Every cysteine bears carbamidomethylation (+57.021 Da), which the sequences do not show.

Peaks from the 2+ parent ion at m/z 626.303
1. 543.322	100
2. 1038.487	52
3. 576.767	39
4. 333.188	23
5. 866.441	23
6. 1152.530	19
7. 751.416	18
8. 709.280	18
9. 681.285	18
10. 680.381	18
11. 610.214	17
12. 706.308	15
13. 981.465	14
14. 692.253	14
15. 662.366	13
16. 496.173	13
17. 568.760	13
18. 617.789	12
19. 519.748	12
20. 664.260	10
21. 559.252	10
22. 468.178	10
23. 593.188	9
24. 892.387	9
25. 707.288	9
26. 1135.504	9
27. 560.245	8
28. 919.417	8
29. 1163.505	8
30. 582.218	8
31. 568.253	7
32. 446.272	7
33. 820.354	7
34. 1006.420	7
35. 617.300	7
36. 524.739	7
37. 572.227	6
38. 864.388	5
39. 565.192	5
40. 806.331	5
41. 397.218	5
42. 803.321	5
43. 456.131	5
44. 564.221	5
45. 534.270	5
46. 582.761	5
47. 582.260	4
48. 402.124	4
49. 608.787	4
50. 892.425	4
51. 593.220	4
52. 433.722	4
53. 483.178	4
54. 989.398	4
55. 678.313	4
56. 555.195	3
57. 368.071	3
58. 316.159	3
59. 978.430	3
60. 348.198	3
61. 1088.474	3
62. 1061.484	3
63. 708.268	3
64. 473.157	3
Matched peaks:
333.188  y2 +WK
446.272  y3 +L
543.322  y4 +P
680.381  y5 +H
751.416  y6 +A
866.441  y7 +D
433.722  y7 2+
981.465  y8 +D
1038.487  y9 +G
519.748  y9 2+
1152.530  y10 +N
576.767  y10 2+
572.227  b6
709.280  b7 +H
806.331  b8 +P
919.417  b9 +L
316.159  y2-NH3
1135.504  y10-NH3
568.253  y10-NH3 2+
483.178  b5-H2O
555.195  b6-NH3
692.253  b7-NH3
1088.474  b10-NH3
681.285  a7
617.300  p-H2O 2+
617.789  p-NH3 2+
348.198  internal HPL
397.218  internal PLW
Call: VNGDDAHPLWK 0.99
PTMs: none
Chemical formula: C56H82N16O17
Intensity explained: 64%
Cleavages seen: 9 of 10
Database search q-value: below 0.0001
Neutral mass: 1250.591 Da

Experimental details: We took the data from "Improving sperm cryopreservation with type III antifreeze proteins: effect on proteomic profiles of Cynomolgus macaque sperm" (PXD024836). Experimental condition: organism: Macaca fascicularis; material: sperm. Digestion was done with trypsin. The mass spectrometer used for acquisition was timsTOF Pro.